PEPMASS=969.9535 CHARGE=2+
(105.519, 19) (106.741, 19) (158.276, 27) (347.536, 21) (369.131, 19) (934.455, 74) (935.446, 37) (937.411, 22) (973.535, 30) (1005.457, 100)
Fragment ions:
  934.455 y9
  1005.457 b10
Proposed sequence: SYSLAMGHGTGNASESNKK
Reliability: about even
Precursor neutral mass: 1937.892 Da

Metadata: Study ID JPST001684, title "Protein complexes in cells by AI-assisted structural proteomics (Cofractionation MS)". Sample organism: Bacillus subtilis subsp. subtilis str. 168. The study maps protein–protein interactions in Bacillus subtilis by combining in-cell crosslinking MS, co-fractionation MS and AlphaFold-Multimer structure prediction. In this co-fractionation dataset, lysates of cells crosslinked in vivo with DSSO and of untreated cells (three replicates each) were separated by size exclusion chromatography and fractions analysed by label-free LC-MS/MS to compare co-elution profiles. Conditions of this sample: strain: 168. Digestion of the proteins employed trypsin. Note that the instrument was Q Exactive.